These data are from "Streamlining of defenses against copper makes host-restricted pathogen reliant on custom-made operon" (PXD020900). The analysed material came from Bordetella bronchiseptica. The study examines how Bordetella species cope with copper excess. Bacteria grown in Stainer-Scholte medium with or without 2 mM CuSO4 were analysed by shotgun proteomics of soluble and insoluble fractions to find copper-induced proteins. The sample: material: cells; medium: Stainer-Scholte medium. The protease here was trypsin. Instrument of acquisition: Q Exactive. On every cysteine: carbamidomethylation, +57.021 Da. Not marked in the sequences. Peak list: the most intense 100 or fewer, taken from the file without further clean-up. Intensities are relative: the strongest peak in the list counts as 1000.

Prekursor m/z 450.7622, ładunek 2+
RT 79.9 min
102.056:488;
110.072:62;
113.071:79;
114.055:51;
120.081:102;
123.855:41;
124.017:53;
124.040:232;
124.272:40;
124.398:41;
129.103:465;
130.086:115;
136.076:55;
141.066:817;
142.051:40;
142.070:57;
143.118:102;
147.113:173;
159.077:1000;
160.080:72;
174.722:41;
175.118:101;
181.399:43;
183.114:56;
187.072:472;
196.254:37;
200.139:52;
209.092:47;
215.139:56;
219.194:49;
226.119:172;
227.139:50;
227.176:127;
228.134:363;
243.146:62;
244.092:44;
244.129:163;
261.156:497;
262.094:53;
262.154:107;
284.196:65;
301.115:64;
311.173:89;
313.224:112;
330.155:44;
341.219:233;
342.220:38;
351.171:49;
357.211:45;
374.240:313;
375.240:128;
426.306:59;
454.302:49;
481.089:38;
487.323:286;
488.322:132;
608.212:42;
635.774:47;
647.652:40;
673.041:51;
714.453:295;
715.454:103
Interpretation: GEGGILLNK
Confidence: 99%
Alternative assignments: -
Molecular formula: C39H69N11O13; Share of listed intensity explained: 65%; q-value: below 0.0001; Source protein: Succinate dehydrogenase flavoprotein subunit (sdhA, A0ABR4RIV5); Protein's organism: Bordetella bronchiseptica; Measured neutral mass: 899.510 Da
Matched peaks: 159.077: a2 | 261.156: y2 | 102.056: imm. E | 187.072: b2 | 129.103: y1-H2O | 228.134: int. LN | 374.240: y3 | 714.453: y7 | 487.323: y4 | 341.219: int. LLN | 147.113: y1 | 244.129: y2-NH3 | 488.322: y4 iso1 | 375.240: y3 iso1 | 227.176: int. IL | 130.086: y1-NH3 | 715.454: y7 iso1 | 160.080: a2 iso1 | 284.196: int. GIL | 301.115: b4 | 243.146: y2-H2O | 200.139: int. LN-CO | 454.302: int. ILLN | 357.211: y3-NH3 | 244.092: b3 | 342.220: int. LLN iso1